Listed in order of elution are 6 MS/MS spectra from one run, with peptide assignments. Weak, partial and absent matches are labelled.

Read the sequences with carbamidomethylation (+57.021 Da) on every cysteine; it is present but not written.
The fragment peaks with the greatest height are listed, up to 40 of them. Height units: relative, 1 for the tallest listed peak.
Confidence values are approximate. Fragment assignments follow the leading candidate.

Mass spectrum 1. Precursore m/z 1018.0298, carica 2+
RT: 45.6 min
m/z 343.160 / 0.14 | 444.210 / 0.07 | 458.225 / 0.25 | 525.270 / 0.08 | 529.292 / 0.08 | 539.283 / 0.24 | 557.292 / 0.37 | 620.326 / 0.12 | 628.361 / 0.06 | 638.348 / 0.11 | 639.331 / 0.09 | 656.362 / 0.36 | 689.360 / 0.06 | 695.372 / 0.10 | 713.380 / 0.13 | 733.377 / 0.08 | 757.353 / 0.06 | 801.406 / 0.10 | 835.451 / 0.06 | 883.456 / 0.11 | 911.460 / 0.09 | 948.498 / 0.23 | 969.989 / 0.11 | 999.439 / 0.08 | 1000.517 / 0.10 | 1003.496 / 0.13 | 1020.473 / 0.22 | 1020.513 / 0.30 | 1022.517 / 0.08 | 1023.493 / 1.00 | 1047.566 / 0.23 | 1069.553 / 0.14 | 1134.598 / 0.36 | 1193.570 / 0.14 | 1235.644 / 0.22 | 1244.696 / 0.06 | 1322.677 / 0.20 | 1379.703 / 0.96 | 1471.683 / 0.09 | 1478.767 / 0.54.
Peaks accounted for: 620.33 is y6, 948.50 is y9 +NTL, 1047.57 is y10 +V, 1134.60 is y11 +S, 1235.64 is y12 +T, 1322.68 is y13 +S, 1379.70 is y14 +G, 1478.77 is y15 +V, 458.23 is b4, 557.29 is b5 +V, 656.36 is b6 +V, 713.38 is b7 +G, 539.28 is b5-H2O, 638.35 is b6-H2O, 639.33 is b6-NH3, 695.37 is b7-H2O, 883.46 is b9-H2O, 1069.55 is b11-H2O, 343.16 is int NEV, 444.21 is int NTLD
Proposed sequence: TINEVVGSTSVNTLDSSIAK
Assignment confidence: 90%
Other candidates: none close
Calculated mass: 2034.0481 Da | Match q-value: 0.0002 | Organism: Arabidopsis thaliana

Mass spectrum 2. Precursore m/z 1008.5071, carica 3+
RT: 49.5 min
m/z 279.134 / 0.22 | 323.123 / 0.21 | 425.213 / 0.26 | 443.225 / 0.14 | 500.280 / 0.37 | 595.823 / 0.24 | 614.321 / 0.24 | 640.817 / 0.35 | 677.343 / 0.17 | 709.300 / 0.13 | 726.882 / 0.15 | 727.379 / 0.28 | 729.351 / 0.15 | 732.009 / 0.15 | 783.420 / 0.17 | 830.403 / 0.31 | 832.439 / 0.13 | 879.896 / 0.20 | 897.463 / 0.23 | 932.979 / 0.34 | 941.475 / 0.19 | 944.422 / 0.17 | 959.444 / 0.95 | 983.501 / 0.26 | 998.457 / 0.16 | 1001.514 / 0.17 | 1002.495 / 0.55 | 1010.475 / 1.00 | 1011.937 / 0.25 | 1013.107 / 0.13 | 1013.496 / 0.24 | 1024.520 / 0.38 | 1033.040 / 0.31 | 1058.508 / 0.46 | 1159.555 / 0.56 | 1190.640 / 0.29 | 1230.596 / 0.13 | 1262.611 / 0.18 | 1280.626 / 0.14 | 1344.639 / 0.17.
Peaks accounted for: 500.28 is y4, 614.32 is y5 +N, 729.35 is y6 +D, 830.40 is y7 +T, 959.44 is y8 +E, 1058.51 is y9 +V, 1159.56 is y10 +T, 1230.60 is y11 +A, 1344.64 is y12 +N, 677.34 is b12++, 726.88 is b13++ +V, 783.42 is b14++ +L, 897.46 is b16++ +NN, 932.98 is b17++ +A, 983.50 is b18++ +T, 1033.04 is b19++ +V, 1262.61 is b23++, 425.21 is b8-NH3++, 1024.52 is b19-NH3++, 1002.50 is prec-H2O+++
Proposed sequence: KPTEGPQQM(+15.99)IQVVLNNATVETDNPDLR
Assignment confidence: 90%
Other candidates: none close
Calculated mass: 3022.5030 Da | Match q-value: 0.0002

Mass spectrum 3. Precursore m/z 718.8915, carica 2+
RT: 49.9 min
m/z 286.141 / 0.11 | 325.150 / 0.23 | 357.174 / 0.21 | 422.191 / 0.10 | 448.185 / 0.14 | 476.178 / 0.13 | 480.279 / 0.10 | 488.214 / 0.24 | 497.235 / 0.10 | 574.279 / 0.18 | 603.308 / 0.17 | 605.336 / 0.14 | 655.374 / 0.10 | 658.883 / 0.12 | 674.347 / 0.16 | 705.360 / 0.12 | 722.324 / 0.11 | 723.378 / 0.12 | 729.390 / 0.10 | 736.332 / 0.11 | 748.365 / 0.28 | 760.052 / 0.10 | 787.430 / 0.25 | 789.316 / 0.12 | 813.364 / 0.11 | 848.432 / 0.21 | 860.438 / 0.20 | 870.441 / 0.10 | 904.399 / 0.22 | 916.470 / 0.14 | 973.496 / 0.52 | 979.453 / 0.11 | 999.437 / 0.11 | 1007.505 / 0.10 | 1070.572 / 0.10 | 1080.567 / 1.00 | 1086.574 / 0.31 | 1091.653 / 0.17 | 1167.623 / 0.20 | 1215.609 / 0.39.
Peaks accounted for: 480.28 is y4, 1080.57 is y9, 1086.57 is b9-H2O
Proposed sequence: DLKPENFLFVSK
Assignment confidence: 60%
Other candidates: none close

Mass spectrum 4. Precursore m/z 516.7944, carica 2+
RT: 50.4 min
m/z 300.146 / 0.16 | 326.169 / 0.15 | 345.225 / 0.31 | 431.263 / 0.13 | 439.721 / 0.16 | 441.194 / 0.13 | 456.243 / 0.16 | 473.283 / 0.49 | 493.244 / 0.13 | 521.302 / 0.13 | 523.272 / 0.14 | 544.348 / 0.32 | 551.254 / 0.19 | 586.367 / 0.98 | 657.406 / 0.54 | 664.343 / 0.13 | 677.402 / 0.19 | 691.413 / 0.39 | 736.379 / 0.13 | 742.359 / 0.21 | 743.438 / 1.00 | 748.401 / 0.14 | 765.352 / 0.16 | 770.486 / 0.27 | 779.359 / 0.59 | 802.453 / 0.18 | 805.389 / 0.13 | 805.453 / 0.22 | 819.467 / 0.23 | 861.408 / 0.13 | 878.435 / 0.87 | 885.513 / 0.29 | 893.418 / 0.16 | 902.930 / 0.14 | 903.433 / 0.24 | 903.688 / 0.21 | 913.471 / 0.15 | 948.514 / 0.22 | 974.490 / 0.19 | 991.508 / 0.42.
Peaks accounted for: 345.23 is y3 +LGR, 473.28 is y4 +Q, 586.37 is y5 +I, 657.41 is y6 +A, 770.49 is y7 +L, 885.51 is y8 +D
Proposed sequence: FDLAIQLGR
Assignment confidence: 99%
Other candidates: none close
Calculated mass: 1031.5764 Da | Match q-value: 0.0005

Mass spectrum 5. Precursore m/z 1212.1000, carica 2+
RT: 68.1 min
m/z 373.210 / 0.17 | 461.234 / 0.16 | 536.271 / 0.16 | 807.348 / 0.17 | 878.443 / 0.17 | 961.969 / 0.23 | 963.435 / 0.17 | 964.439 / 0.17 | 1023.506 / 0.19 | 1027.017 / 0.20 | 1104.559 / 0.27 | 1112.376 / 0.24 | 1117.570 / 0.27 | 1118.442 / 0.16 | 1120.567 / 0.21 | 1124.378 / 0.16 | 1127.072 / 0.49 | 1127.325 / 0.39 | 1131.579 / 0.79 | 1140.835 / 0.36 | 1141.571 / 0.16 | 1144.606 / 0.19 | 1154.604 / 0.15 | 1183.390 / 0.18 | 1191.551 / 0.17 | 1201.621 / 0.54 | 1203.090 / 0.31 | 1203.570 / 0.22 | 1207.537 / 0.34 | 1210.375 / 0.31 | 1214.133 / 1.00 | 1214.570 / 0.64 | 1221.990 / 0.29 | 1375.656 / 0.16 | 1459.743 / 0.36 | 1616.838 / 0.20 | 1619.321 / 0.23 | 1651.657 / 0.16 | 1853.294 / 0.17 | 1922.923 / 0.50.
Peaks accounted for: 1616.84 is y15, 807.35 is b7, 963.44 is b9 +GV, 1191.55 is b11 +EV, 1203.09 is prec-H2O++, 1203.57 is prec-NH3++, 964.44 is b9 13C
Proposed sequence: SELDQYAGVEVDALQSSIETLR
Assignment confidence: 60%
Other candidates: M(+15.99)SLQFSNGSRHVCLRSGAGSVR as its M+1 isotope - 10%

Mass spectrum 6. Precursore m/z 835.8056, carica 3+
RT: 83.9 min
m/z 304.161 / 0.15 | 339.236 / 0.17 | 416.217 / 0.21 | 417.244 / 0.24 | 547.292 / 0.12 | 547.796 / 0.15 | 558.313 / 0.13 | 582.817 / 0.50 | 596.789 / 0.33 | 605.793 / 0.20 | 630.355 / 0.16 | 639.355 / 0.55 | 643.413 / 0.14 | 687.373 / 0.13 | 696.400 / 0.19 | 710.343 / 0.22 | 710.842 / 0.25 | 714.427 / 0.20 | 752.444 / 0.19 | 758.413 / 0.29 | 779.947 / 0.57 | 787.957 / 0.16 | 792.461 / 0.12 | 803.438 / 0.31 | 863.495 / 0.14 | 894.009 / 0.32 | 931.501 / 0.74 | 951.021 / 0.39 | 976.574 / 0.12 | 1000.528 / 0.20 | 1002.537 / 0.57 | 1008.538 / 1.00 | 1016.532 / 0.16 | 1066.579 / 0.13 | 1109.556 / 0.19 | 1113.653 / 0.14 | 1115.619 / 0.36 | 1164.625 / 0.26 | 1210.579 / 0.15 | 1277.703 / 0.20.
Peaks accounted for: 304.16 is y2 +ER, 417.24 is y3 +I, 643.41 is y5 +LL, 803.44 is y6 +C, 931.50 is y7 +Q, 1002.54 is y8 +A, 1115.62 is y9 +L, 558.31 is y9++, 547.29 is b10++, 1164.63 is b11 +A, 582.82 is b11++, 1277.70 is b12 +L, 639.36 is b12++, 752.44 is b14++ +IL, 787.96 is b15++ +A, 630.36 is b12-H2O++, 339.24 is int PLK, 547.80 is b10++ 13C
Proposed sequence: DSVPLKPVEQALILAQCLLIER
Assignment confidence: 90%
Other candidates: none close
Calculated mass: 2504.4036 Da | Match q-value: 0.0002

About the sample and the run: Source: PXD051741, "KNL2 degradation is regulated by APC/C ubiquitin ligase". The sample originates from Arabidopsis thaliana. The sample: extract: IgG bead affinity purification, in-gel tryptic digest. The protease used was trypsin. Run on maXis.